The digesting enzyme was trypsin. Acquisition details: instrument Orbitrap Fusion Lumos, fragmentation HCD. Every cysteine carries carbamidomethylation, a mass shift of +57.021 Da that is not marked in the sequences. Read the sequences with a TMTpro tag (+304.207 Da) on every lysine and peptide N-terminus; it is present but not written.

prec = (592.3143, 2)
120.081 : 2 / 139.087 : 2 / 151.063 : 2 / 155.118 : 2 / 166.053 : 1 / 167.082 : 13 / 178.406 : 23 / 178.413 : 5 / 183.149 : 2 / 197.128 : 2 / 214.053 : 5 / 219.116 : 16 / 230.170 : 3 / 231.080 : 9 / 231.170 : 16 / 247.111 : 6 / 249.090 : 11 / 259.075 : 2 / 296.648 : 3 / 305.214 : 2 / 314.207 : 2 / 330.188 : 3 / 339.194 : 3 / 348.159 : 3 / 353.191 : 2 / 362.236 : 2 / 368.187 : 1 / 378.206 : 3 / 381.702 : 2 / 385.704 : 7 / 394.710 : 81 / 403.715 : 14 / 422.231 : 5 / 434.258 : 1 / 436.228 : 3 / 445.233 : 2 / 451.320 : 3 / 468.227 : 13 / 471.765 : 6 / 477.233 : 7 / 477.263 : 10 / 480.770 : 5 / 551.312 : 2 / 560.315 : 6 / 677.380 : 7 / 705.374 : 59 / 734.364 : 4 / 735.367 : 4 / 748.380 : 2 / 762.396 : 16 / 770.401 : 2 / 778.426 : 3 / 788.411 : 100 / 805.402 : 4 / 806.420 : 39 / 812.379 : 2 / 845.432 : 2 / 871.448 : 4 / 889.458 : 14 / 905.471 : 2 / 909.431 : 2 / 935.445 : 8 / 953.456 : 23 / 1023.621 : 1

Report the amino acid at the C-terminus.
L/I, leucine or isoleucine.

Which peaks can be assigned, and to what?
231.170 y2 +VL
378.206 y3 +M(ox)
362.236 b1 +G
477.263 b2 +D
705.374 b4 +DI
806.420 b5 +T
953.456 b6 +M(ox)
314.207 y3-CH4SO
788.411 b5-H2O
889.458 b6-CH4SO
935.445 b6-H2O
677.380 a4
778.426 a5
560.315 precursor-CH4SO^2
219.116 int. M(ox)V-CO
231.080 int. TM(ox)-H2O
247.111 int. M(ox)V
249.090 int. TM(ox)
348.159 int. TM(ox)V
305.214 cleaved tag

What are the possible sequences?
GDDITM(ox)VL
Conf.: high, 98%

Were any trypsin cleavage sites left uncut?
No, none.

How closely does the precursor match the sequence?
The error is +1.2 ppm relative to the theoretical m/z of 592.3136.

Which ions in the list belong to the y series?
y2 and y3.